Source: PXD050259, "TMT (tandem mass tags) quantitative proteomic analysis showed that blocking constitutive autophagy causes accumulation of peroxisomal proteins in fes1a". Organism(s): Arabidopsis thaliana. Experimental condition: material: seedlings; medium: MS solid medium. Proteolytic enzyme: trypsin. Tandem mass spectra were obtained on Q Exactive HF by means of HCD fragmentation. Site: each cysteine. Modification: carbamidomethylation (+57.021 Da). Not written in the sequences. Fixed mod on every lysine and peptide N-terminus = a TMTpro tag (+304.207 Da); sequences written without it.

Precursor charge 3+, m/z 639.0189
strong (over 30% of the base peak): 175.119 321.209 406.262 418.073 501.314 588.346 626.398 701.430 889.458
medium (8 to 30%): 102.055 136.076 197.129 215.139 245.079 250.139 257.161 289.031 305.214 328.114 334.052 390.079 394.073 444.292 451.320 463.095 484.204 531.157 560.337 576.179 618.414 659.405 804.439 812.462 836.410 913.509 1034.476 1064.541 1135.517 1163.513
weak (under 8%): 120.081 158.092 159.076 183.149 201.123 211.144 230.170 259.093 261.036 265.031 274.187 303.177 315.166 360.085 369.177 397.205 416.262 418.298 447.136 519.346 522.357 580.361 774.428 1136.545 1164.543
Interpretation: TPGVDDITGEPLIQR
Match probability: 99%
Monoisotopic mass: 1914.0383 Da | Precursor mass error: -1.8 ppm | Intensity explained: 32% | Bonds covered: 11 of 14 | Order not shown by the fragments: P2-G3, G9-E10, P11-L12
Fragment assignments:
102.055 → imm. E
158.092 → y1-NH3
175.119 → y1
303.177 → y2
305.214 → cleaved tag
369.177 → int PGVD
397.205 → int GEPL
406.262 → b1
416.262 → y3
484.204 → int PGVDD
560.337 → b3
626.398 → y5
659.405 → b4
774.428 → b5
812.462 → y7
889.458 → b6
913.509 → y8